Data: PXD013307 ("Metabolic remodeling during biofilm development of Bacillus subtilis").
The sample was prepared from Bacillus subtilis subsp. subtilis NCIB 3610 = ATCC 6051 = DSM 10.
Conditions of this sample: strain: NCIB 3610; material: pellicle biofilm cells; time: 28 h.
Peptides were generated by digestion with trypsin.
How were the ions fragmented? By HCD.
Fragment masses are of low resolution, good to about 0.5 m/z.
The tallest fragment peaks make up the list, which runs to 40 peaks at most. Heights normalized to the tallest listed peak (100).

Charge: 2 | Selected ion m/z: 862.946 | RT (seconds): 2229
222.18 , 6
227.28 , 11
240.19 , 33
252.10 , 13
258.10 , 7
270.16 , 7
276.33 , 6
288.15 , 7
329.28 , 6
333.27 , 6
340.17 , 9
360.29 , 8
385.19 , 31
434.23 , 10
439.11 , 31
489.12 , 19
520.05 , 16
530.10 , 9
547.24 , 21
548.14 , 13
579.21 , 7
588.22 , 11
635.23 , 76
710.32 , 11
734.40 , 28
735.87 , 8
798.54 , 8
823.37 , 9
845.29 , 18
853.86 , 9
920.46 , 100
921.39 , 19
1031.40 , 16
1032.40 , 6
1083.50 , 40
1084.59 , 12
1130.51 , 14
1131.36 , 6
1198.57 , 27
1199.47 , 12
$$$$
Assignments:
333.27	y3
434.23	y4
547.24	y5
710.32	y6
823.37	y7
920.46	y8
1083.50	y9
1198.57	y10
635.23	y11²⁺
734.40	y13²⁺
798.54	y14²⁺
258.10	b2
240.19	b2-H2O
439.11	b4-NH3
853.86	precursor-H2O²⁺
921.39	y8 isotope
1084.59	y9 isotope
1199.47	y10 isotope
Match: EKPTADYPLYLTTGR
Probability: 99%
Modified residues: none | Elemental formula: C78H121N19O25 | Cleavages seen: 11 of 14 | From protein: Assimilatory nitrate reductase catalytic subunit (nasC, P42434) | Order not fixed by the main ion series: P3-T4, T13-R15